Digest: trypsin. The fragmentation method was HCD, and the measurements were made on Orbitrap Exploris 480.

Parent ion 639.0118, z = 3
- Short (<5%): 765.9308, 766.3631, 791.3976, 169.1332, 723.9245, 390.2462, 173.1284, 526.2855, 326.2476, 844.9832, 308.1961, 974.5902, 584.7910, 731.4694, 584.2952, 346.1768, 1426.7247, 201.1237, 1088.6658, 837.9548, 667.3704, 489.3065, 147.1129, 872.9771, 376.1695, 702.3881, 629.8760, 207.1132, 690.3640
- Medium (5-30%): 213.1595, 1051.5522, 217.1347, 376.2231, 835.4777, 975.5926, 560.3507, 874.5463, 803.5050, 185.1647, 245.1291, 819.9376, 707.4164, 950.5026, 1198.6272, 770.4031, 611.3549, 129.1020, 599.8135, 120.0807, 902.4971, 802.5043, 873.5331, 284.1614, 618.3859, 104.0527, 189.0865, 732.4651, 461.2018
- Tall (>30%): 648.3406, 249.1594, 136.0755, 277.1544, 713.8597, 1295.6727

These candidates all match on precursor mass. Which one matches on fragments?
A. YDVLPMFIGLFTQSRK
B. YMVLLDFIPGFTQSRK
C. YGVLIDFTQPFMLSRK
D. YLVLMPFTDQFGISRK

Option D. Match counts for b and y ions: 2 for A, 4 for B, 2 for C and 18 for D.

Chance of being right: 99%
Peak assignments: 648.3406 y11 2+, 249.1594 a2, 136.0755 imm(Y), 277.1544 b2, 713.8597 y12 2+, 1295.6727 y11, 213.1595 int LV, 1051.5522 y9, 217.1347 int PF-CO, 376.2231 b3, 835.4777 y7, 560.3507 y5, 185.1647 int LV-CO, 245.1291 int PF, 819.9376 y14 2+, 707.4164 y6, 950.5026 y8, 1198.6272 y10, 770.4031 y13 2+, 129.1020 y1-H2O, 599.8135 y10 2+, 120.0807 imm(F), 104.0527 imm(M), 461.2018 int PFTD, 390.2462 y3, 173.1284 int IS-CO, 346.1768 int PFT, 1426.7247 y12, 201.1237 int IS, 489.3065 b4, 147.1129 y1, 376.1695 int MPF
Likely interfering peptide: TSLTAAITSVLAK [z=2] - 189.0865 b2, 618.3859 y6, 731.4694 y7, 802.5043 y8, 974.5902 y10